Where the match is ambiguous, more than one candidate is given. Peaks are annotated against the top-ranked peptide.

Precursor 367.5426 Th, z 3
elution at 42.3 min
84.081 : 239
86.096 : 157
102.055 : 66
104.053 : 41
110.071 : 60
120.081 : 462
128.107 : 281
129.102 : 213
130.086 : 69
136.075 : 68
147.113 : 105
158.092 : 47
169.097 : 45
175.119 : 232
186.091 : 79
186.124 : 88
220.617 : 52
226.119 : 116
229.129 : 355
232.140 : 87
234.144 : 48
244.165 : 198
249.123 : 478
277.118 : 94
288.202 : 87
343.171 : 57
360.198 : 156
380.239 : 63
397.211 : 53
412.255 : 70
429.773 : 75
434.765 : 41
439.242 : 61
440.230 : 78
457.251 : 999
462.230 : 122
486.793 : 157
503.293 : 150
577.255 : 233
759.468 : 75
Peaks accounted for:
84.081 → Imm-K-NH3
104.053 → Imm-M
129.102 → y1-H2O
130.086 → y1-NH3
147.113 → y1
244.165 → y2
412.255 → y4
Suggested sequence: KVTQMTPAPK 90%
Theoretical neutral mass: 1099.6060 Da; Error: +0.0 ppm; Share of listed intensity explained: 15%; Bond coverage: 3 of 9; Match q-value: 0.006; Observed mass: 1099.606 Da; Residues whose order the peaks leave open: K1-T6, P7-A8

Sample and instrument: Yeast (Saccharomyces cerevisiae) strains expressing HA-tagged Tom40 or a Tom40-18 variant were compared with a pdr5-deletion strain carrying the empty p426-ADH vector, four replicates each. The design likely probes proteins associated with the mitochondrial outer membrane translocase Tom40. Experimental condition: organism: Saccharomyces cerevisiae. Cleaved with trypsin. Fragmentation was carried out by HCD.